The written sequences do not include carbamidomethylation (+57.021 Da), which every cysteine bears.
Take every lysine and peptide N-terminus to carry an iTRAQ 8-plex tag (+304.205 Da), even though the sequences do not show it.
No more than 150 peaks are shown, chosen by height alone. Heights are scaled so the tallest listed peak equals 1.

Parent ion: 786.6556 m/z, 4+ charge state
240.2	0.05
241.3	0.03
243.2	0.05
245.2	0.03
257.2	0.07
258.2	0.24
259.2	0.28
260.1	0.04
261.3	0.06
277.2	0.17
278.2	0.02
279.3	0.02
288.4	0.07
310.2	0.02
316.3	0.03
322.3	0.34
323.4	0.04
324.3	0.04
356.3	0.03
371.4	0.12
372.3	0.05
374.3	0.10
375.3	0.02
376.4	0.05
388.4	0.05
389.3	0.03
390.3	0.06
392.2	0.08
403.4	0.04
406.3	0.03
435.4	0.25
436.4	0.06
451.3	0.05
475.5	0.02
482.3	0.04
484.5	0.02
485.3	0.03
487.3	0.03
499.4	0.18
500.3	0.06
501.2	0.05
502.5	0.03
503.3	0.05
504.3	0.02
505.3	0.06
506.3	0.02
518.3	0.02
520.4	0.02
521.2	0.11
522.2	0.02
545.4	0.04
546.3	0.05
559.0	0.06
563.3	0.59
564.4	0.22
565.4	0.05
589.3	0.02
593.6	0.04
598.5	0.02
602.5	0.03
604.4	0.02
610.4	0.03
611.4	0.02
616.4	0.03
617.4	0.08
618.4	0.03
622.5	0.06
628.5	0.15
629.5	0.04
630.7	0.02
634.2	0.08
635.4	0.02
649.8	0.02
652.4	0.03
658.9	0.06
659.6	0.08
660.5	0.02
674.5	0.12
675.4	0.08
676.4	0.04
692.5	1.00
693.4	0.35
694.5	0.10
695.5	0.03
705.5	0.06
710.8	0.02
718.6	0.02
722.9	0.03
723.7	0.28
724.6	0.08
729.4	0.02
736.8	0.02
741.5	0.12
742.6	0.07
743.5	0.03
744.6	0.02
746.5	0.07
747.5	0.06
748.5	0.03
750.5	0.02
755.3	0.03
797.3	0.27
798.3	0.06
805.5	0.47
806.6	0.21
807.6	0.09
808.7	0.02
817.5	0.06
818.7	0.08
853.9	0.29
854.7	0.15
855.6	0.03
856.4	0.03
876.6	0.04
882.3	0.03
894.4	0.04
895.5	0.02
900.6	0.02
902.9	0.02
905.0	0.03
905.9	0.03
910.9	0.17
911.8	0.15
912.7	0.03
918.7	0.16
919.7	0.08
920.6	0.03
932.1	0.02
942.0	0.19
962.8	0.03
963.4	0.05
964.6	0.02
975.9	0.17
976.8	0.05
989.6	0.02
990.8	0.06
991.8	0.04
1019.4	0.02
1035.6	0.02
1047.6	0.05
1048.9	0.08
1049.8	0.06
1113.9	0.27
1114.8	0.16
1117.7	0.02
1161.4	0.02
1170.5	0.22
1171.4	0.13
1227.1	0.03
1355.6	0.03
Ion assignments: 322.3 -> y2 +M(+15.99)R; 435.4 -> y3 +L; 563.3 -> y4 +Q; 692.5 -> y5 +E; 805.5 -> y6 +L; 918.7 -> y7 +L; 1047.6 -> y8 +E; 376.4 -> b1 +A; 604.4 -> b3 +EV; 718.6 -> b4 +N; 723.7 -> b10++; 797.3 -> b11++ +F; 853.9 -> b12++ +L; 975.9 -> b14++ +DE; 1113.9 -> b16++ +M(+15.99)E; 1170.5 -> b17++ +L; 674.5 -> y5-H2O; 900.6 -> y7-H2O; 436.4 -> y3 M+1; 564.4 -> y4 M+1; 693.4 -> y5 M+1; 806.6 -> y6 M+1; 919.7 -> y7 M+1
Likeliest peptide: AEVNRIESLEFLDEM(+15.99)ELLEQLM(+15.99)R
P(correct): 0.99
Next best: nothing close
Modifications: oxidation on M15 and oxidation on M22
Chemical formula: C128[13C]7H223N34[15N]O46S2
Calculated mass: 3142.5833 Da
Matched intensity: 44%
Cleavages seen: 14 of 22
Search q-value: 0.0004
Source protein: Leucine carboxyl methyltransferase 1 (Lcmt1, Q6P4Z6)
Observed mass: 3142.593 Da
Residues the ladder does not order: E2-V3, R5-E10, D13-E14, M22-R23

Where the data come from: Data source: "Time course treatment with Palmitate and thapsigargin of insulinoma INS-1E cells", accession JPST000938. Derived from Rattus rattus. The proteins had been digested by trypsin. Setup: LTQ Orbitrap Velos, CID. Fragment tolerance: 0.5 m/z.